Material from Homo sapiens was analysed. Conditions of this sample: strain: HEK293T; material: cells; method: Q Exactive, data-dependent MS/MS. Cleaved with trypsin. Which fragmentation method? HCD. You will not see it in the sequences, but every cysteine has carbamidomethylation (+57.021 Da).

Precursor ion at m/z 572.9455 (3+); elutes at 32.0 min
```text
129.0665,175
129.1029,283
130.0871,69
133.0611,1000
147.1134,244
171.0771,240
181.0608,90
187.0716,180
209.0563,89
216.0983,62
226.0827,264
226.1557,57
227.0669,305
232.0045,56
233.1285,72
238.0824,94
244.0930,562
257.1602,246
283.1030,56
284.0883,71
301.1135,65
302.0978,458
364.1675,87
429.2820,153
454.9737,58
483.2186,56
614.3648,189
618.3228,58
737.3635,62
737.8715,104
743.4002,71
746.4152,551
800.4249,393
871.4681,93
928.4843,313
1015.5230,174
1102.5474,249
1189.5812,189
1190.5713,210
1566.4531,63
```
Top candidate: N[Deamidated]QGGGLSSSGAGEGQGPKK [low]; alternatively NQ[Deamidated]GGGLSSSGAGEGQGPKK [low]
Source protein: Bifunctional glutamate/proline--tRNA ligase (EPRS1, P07814)
Position in protein: 992-1010
Measured neutral mass: 1715.815 Da
Peak annotations for the first candidate:
mz,ion
244.0930,b2
800.4249,y8
928.4843,y10
227.0669,b2-NH3
129.1029,y1-H2O
226.0827,b2-H2O
1102.5474,y12
147.1134,y1
614.3648,y6
1189.5812,y13
187.0716,internal-GE
129.0665,internal-GA
1015.5230,y11
429.2820,y4
737.8715,y17^2+ M+1
871.4681,y9
743.4002,y7
284.0883,b3-NH3
130.0871,y1-NH3
301.1135,b3
737.3635,y17^2+
216.0983,a2
226.1557,internal-PK
283.1030,b3-H2O